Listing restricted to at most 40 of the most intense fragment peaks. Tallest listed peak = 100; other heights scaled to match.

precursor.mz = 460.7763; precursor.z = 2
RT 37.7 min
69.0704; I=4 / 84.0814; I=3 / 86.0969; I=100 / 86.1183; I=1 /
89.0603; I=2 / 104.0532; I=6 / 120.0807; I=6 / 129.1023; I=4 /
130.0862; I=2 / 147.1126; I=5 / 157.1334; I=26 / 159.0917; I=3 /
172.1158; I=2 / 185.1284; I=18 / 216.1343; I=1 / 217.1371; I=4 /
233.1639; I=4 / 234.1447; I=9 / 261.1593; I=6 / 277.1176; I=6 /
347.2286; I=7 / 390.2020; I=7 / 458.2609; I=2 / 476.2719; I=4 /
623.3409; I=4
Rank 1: IALFELSK
Reliability: near certain
Could also be: none in contention
Modifications: none; Monoisotopic mass: 919.5379 Da; Precursor mass error: +0.2 ppm; Explained intensity: 91%; Bond coverage: 6 of 7; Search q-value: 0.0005; Measured neutral mass: 919.538 Da; Order not shown by the fragments: I1-A2
Identified fragments: K-NH3 immonium at 84.0814 | L/I immonium at 86.0969 | F immonium at 120.0807 | y1-H2O at 129.1023 | y1-NH3 at 130.0862 | y1 at 147.1126 | a2 at 157.1334 | b2 at 185.1284 | y2-H2O at 216.1343 | internal LF-CO at 233.1639 | y2 at 234.1447 | internal LF at 261.1593 | internal FE at 277.1176 | y3 at 347.2286 | internal LFE at 390.2020 | y4-H2O at 458.2609 | y4 at 476.2719 | y5 at 623.3409

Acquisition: organism=Salmonella enterica subsp. enterica serovar Cerro. Sample details: strain: Cerro 87; material: cell lysate pull-down; medium: LB; treatment: PT-modified DNA probe B12 pull-down. The protease here was trypsin. Mass spectrometer used: Q Exactive.